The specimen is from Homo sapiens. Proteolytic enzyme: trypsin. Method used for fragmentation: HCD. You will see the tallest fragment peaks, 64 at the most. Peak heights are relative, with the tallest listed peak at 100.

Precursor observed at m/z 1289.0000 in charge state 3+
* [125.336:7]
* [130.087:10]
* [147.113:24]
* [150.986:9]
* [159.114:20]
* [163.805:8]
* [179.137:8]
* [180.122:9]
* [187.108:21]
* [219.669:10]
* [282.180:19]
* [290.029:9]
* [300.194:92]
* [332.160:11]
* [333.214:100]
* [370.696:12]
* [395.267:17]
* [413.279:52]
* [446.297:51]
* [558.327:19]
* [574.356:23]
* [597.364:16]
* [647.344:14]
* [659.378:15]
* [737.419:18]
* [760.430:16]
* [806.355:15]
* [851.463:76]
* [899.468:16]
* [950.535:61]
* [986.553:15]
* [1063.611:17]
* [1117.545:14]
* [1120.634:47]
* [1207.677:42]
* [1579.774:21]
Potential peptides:
  SVLLYTTPTTYIDDITVTTSVEQDSGLVNYQISVK selected as M+1 | 90%
Chemical formula: C172H275N39O61
Theoretical neutral mass: 3862.9616 Da
Cleavages seen: 14 of 34
Order not fixed by the main ion series: S1-V2, Y5-V21, E22-D24, S33-V34
Assignments: 130.087 y1-17, 147.113 y1, 159.114 a2, 187.108 b2, 282.180 b3-18, 300.194 b3, 333.214 y3, 395.267 b4-18, 413.279 b4, 446.297 y4, 558.327 b5-18, 574.356 y5, 659.378 b6-18, 737.419 y6, 760.430 b7-18, 851.463 y7, 950.535 y8, 1063.611 y9, 1120.634 y10, 1207.677 y11, 1579.774 y14